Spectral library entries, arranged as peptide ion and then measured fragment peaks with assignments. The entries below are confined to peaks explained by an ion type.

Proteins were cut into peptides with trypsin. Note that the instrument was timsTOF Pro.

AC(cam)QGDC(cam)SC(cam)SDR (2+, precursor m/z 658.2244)
232.076 9 b2
248.070 6 int(C(cam)S)
273.122 10 y2-NH3
290.150 6 y2
359.162 6 y3-H2O
377.177 10 y3
450.152 9 y7^2+
533.682 18 y9-H2O^2+
537.211 6 y4
622.702 12 y10^2+
624.241 37 y5
649.214 6 prec-H2O^2+
779.253 7 b7
784.267 38 y6
899.295 52 y7
956.314 100 y8
1067.355 30 y9-NH3
1084.375 86 y9
Estimated probability: 99%

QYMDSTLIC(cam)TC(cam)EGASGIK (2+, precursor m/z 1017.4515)
317.215 1 y3
404.249 1 y4
423.173 2 b3
475.290 3 y5
521.162 1 b4-NH3
532.300 3 y6
538.191 2 b4
608.210 2 b5-NH3
625.225 2 b5
709.245 2 b6-NH3
726.276 4 b6
821.341 8 b7-H2O
821.381 3 y8
839.359 6 b7
922.426 3 y9
934.420 8 b8-H2O
952.440 7 b8
1082.454 10 y10
1195.540 8 y11
1308.617 3 y12
2033.890 100 prec
Estimated probability: 99%

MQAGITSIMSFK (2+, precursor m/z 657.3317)
381.212 5 y3
388.162 5 b4
512.251 24 y4
602.290 4 b6
648.822 4 prec-NH3^2+
712.368 32 y6
795.401 12 y7-H2O
813.414 81 y7
926.497 13 y8
983.520 69 y9
1003.462 6 b10-NH3
1036.545 9 y10-H2O
1054.557 100 y10
1164.601 41 y11-H2O
1165.585 13 y11-NH3
Estimated probability: 99%

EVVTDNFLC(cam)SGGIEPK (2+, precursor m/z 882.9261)
229.116 9 b2
244.162 16 y2
310.176 5 b3-H2O
316.149 3 int(VTD)
328.182 7 b3
355.194 27 y3-H2O
373.205 10 y3
411.220 5 b4-H2O
429.230 14 b4
478.191 8 int(TDNF)
526.248 6 b5-H2O
543.313 11 y5
544.258 9 b5
600.333 21 y6
641.279 3 b6-NH3
658.302 9 b6
687.363 55 y7
710.817 5 y13-NH3^2+
760.359 17 y14-NH3^2+
787.354 30 b7-H2O
805.369 20 b7
847.393 100 y8
873.910 13 prec-H2O^2+
900.455 3 b8-H2O
918.456 6 b8
919.460 6 b8 13C
960.477 74 y9
1107.552 34 y10
1204.568 5 y11-NH3
1221.594 28 y11
1319.589 3 y12-NH3
1336.617 18 y12
1419.641 8 y13-H2O
1437.659 52 y13
1536.720 39 y14
Estimated probability: 99%

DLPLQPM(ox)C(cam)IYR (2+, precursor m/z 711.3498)
326.167 4 b3
338.181 2 y2
339.200 18 int(PLQ)
439.251 2 b4
451.267 1 y3
539.316 3 a5
567.312 3 b5
588.779 7 y9-NH3^2+
611.299 4 y4
621.833 2 y10-CH4SO^2+
653.834 4 y10^2+
791.384 45 y6-CH4SO
794.376 2 b7-NH3
855.380 100 y6
919.444 10 y7-CH4SO
983.442 25 y7
1032.531 1 y8-CH4SO
1096.521 16 y8
1129.580 9 y9-CH4SO
1193.577 78 y9
Estimated probability: 99%

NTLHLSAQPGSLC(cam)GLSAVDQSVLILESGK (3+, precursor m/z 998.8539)
331.145 10 int(LC(cam)G)
420.205 12 y4
433.228 13 b8^2+
510.266 9 b10^2+
533.289 73 y5
646.375 30 y6
690.344 14 b13^2+
690.844 20 b13^2+ 13C
719.378 16 b7-H2O
723.400 22 y14^2+
759.462 48 y7
766.397 14 b15-H2O^2+
766.888 9 b15-NH3^2+
779.929 12 y15^2+
865.453 77 b8
945.552 16 y9
1073.622 10 y10
1118.557 10 b22^2+
1188.647 66 y11
1219.635 23 b12
1436.688 71 b14
1549.768 100 b15
1618.792 34 b16-H2O
1636.802 55 b16
1689.836 53 b17-H2O
1806.905 49 b18
1921.947 34 b19
2130.105 66 y21
2137.034 43 b21
2349.168 33 b23
2704.405 27 b26
Estimated probability: 99%